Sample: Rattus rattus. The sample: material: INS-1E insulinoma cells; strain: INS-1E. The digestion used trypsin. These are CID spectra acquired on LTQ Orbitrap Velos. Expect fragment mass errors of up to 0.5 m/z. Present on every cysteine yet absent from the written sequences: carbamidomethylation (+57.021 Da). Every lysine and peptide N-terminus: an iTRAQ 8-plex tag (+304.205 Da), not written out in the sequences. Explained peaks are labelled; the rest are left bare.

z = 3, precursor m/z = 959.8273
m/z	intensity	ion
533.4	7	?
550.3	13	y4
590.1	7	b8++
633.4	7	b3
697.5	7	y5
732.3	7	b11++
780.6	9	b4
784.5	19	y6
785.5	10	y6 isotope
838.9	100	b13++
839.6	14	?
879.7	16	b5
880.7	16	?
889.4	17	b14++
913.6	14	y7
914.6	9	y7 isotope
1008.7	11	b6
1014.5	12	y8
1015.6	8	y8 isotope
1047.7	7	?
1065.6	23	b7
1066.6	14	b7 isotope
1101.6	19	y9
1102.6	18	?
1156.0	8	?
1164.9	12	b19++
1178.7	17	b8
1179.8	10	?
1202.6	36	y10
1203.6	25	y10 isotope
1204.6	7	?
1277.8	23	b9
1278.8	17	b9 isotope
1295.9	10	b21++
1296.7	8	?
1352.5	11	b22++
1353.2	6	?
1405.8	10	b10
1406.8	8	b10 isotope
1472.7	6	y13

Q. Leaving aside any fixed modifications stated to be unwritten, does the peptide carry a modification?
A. Modified: yes (oxidation on M19).

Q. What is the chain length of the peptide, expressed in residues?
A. The peptide has 23 residues.

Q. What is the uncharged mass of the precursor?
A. With 1.00728 as the proton mass, (m/z − 1.00728) × 3 = 2876.460 Da.

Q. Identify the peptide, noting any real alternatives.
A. SQLFVEGLVQGNVTSTESM[+15.9949]DFLR
Confidence: 0.99

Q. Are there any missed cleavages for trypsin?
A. Zero missed sites.

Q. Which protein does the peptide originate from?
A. Nardilysin (Nrdc, P47245, Rattus norvegicus), residues 864 to 886.